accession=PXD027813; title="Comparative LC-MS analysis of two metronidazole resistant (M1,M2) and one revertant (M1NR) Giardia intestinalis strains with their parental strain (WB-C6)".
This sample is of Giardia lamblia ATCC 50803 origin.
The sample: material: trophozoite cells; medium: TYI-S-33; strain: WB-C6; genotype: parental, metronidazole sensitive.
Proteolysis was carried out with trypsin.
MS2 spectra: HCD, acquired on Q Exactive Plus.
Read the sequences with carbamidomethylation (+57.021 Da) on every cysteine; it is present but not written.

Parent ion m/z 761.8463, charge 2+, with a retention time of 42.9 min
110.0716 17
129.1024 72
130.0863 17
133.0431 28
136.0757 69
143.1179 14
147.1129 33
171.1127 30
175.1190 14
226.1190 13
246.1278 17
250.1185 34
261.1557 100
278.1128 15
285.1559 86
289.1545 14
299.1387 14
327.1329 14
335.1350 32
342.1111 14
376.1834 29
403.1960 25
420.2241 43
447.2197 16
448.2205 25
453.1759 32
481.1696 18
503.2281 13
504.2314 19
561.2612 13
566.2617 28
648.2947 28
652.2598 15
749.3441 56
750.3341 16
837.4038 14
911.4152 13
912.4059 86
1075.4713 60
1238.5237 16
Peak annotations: y1-H2O+ at 129.1024; y1-NH3+ at 130.0863; Imm-Y at 136.0757; a2+ at 143.1179; y1+ at 147.1129; b2+ at 171.1127; internal NY-CO at 250.1185; y2+ at 261.1557; internal NY at 278.1128; b3+ at 285.1559; internal YY-CO at 299.1387; internal YY at 327.1329; internal GNY at 335.1350; y3+ at 376.1834; a4+ at 420.2241; y4+ at 447.2197; b4+ at 448.2205; y5+ at 561.2612; y6+ at 648.2947; y7+ at 749.3441; y8+ at 912.4059; y9+ at 1075.4713; y10+ at 1238.5237
Best match: IGNYYYTSNAN[+0.9840]NK
Estimated probability: 95%
Runners-up: IGNYYYTSNANN[+0.9840]K (prob. 5%)
Too few site-determining ions to place the modification firmly.
PTMs: deamidation on N11
Chemical formula: C67H95N17O24
Calculated mass: 1521.6736 Da
Explained intensity: 74%
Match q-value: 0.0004
Protein match: VSP with INR (GL50803_0014586, A0A644F893)
Neutral mass: 1521.678 Da